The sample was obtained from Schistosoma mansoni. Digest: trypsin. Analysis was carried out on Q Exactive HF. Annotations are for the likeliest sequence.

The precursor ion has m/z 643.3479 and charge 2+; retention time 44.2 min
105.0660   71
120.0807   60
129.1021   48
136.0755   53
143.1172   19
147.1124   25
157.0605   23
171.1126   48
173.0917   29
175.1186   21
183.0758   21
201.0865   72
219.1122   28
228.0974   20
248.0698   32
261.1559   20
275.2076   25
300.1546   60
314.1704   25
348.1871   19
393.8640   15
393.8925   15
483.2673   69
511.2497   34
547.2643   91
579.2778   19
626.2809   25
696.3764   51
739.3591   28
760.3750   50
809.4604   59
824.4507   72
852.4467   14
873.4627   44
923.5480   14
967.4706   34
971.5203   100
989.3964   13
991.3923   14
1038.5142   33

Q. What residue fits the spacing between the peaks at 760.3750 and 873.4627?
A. The residue matching the gap of 113.0877 is leucine or isoleucine (L/I), residue mass 113.0841.

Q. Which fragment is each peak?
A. y1 (175.1186); y4 (547.2643); y6 (760.3750); y7 (873.4627); b2 (171.1126); b3 (300.1546); y4-64 (483.2673); y6-64 (696.3764); y7-64 (809.4604); a2 (143.1172); int. AEI (314.1704)

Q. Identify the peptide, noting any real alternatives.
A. {"VAEILNVPQM[Oxidation]R": 0.99}
Apparently also in the isolation window: SC[Carbamidomethyl]ADILDYSNK (2+, m/z 643.29): y1 (147.1124); b2 (248.0698); y2 (261.1559); y3 (348.1871); y4 (511.2497); y5 (626.2809); y6 (739.3591); y7 (852.4467); y8 (967.4706); y9 (1038.5142)